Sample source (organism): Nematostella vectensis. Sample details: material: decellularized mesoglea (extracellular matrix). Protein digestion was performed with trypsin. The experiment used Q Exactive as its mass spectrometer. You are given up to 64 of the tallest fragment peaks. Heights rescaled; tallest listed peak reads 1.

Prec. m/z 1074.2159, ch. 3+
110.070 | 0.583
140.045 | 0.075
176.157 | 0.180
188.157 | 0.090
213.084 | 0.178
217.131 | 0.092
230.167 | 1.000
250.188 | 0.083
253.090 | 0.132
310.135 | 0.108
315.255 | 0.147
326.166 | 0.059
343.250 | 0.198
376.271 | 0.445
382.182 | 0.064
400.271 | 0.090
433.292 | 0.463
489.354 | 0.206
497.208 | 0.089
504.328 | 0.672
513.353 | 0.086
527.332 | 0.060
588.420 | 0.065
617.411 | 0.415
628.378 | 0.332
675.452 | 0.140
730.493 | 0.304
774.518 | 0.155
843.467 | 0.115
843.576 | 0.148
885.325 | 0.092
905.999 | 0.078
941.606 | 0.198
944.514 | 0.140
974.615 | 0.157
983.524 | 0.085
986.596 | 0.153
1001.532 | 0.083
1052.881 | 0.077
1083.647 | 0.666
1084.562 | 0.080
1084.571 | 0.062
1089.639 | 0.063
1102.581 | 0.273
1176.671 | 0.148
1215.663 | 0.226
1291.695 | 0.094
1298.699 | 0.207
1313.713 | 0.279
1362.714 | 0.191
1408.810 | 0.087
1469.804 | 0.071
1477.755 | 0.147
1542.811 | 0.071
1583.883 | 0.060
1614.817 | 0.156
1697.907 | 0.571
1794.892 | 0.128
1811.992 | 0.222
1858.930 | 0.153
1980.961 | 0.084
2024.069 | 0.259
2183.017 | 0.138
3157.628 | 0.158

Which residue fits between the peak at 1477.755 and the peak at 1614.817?
A gap of 137.062 fits histidine (H), residue mass 137.059.

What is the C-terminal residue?
Residue: lysine (K).

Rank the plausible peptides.
[TMT6plex]-IGLDTNTGTLM[Oxidation]PFHDADSDMLLIAGK[TMT6plex]
Posterior probability: 0.99

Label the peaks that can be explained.
cleaved tag 230.167
y3 504.328
imm(H) 110.070
y2 433.292
y1 376.271
y4 617.411
b4 628.378
y5 730.493
b9 1102.581
b10 1215.663
b11-CH4SO 1298.699
b1 343.250
y7 974.615
y13 1614.817
y6 843.576
y9 1176.671
a1 315.255
y12 1477.755
b7 944.514
b19-CH4SO 2183.017
int(HD) 253.090
b15-CH4SO 1794.892
b6 843.467
y10 1291.695
b2 400.271
int(PFHD) 497.208
b3 513.353
b8-H2O 983.524
b17-CH4SO 1980.961
b8 1001.532
parent-CH4SO 3+ 1052.881
b13-CH4SO 1542.811
int(PFH) 382.182
y8 1089.639
b9-H2O 1084.571